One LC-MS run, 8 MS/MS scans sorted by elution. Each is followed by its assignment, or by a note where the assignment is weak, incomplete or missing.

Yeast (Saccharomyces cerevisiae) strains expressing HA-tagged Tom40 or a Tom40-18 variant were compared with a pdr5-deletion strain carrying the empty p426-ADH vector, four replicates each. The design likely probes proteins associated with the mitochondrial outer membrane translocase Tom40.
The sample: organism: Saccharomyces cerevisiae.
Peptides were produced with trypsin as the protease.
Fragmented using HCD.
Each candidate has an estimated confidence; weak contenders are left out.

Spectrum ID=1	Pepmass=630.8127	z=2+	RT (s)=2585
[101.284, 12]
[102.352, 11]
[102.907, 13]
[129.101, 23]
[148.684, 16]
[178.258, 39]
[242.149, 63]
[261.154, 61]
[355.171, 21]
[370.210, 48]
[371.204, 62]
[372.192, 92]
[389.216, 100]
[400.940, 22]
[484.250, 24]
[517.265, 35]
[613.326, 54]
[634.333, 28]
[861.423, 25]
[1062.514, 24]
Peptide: no confident match

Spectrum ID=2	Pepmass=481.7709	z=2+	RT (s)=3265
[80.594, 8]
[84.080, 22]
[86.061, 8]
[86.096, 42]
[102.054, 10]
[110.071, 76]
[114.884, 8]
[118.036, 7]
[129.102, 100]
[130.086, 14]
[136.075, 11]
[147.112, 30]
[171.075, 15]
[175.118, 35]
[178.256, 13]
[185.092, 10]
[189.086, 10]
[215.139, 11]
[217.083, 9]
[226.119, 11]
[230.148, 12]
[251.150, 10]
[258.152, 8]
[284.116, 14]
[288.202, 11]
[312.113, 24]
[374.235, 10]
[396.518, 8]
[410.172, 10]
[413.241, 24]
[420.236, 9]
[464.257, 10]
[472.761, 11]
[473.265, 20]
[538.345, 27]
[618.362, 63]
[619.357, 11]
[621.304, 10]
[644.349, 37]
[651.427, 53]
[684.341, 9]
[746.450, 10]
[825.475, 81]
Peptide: HC[+71.0371]IHLLR
ID confidence: likely
Peak annotations:
86.096,L/I immonium
110.071,H immonium
175.118,y1
251.150,int. IH
284.116,a2
288.202,y2
312.113,b2
413.241,y6(2+)
472.761,precursor-18(2+)
538.345,y4
651.427,y5
825.475,y6

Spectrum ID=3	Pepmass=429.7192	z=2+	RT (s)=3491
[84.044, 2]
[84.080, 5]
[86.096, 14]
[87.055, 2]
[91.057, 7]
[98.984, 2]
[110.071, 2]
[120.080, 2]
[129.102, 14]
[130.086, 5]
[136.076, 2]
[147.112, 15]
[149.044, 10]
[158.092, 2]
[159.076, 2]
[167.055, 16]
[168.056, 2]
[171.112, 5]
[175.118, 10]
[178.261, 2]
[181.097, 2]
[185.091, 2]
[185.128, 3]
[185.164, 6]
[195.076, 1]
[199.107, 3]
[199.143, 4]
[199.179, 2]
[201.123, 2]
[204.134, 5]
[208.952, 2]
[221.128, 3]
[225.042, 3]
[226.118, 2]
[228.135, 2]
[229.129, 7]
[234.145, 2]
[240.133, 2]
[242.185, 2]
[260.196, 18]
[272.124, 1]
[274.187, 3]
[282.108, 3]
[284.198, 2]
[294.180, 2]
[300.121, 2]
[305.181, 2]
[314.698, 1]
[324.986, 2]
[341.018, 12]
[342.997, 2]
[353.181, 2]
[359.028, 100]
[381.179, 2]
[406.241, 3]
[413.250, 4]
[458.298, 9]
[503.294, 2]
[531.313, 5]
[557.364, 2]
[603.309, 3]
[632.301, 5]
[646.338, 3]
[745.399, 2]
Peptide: unidentified

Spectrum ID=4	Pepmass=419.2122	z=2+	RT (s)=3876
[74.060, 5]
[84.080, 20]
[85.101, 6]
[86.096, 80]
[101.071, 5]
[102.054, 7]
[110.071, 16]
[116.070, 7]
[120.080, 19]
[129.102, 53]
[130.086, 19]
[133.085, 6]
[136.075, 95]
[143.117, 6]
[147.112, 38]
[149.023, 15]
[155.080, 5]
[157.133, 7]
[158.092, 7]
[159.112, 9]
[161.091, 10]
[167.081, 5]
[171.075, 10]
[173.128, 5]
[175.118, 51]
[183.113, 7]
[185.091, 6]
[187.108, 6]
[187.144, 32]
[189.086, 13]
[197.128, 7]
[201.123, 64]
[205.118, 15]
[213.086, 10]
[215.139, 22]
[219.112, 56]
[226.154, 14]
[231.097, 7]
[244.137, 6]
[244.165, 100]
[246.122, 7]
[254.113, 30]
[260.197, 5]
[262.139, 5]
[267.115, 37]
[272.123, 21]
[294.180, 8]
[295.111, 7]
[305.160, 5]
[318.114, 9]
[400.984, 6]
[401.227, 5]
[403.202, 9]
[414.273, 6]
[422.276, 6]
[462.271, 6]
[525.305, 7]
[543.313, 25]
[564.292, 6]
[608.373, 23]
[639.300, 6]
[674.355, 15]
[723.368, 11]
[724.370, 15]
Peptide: YMEGIPK
ID confidence: probable
Peak annotations:
84.080,K-17 immonium
86.096,L/I immonium
102.054,E immonium
129.102,y1-18
130.086,y1-17
136.075,Y immonium
147.112,y1
226.154,y2-18
244.165,y2
267.115,a2
295.111,b2
318.114,int. MEG
414.273,y4
525.305,y5-18
543.313,y5
674.355,y6

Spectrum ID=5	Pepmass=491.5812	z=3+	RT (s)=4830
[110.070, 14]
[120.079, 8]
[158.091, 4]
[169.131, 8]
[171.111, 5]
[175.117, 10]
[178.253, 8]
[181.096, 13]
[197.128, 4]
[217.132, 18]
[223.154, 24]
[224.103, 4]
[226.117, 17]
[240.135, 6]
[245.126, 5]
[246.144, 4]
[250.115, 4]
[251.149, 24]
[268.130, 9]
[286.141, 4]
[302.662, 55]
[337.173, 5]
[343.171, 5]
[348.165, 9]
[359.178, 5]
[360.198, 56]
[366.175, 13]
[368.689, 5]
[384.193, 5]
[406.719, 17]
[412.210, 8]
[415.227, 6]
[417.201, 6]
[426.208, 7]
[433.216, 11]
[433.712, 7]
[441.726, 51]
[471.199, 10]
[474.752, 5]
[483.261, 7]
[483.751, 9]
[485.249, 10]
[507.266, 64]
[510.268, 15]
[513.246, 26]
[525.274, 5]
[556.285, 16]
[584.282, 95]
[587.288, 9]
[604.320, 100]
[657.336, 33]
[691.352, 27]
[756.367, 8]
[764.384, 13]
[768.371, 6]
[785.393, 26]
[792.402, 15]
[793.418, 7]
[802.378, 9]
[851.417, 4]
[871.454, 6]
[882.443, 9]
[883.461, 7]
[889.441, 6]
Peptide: no peptide assigned

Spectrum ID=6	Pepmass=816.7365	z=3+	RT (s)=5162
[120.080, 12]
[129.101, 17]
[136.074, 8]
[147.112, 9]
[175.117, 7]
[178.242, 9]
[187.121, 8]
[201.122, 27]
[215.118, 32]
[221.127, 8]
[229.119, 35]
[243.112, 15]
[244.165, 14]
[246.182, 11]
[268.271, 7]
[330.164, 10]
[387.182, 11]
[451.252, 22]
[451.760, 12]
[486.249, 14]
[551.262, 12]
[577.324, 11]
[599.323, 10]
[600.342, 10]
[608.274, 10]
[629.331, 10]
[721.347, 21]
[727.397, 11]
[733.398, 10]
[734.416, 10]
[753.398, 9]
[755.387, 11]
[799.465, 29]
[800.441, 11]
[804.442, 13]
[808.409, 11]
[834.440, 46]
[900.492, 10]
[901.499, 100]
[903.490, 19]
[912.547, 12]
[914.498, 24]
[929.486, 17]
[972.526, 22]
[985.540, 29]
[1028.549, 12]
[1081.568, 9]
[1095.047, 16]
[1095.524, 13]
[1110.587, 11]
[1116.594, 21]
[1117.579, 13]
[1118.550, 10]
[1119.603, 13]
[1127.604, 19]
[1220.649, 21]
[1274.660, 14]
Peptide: no reliable match

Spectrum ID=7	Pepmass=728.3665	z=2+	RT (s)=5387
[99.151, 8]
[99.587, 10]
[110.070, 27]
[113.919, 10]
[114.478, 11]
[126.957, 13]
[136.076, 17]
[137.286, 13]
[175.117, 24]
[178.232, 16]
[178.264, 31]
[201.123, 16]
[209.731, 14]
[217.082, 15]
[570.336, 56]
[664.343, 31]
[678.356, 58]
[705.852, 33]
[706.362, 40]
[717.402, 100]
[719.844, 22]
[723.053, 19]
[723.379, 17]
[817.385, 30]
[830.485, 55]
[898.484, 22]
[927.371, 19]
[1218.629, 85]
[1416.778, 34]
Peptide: no confident match

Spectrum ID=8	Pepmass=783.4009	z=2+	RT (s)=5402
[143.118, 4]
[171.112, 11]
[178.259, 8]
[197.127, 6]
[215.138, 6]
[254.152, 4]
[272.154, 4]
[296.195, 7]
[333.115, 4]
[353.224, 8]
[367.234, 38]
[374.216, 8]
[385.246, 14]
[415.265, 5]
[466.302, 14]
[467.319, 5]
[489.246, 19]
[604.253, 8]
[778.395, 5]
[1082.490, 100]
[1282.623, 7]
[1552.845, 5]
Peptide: unidentified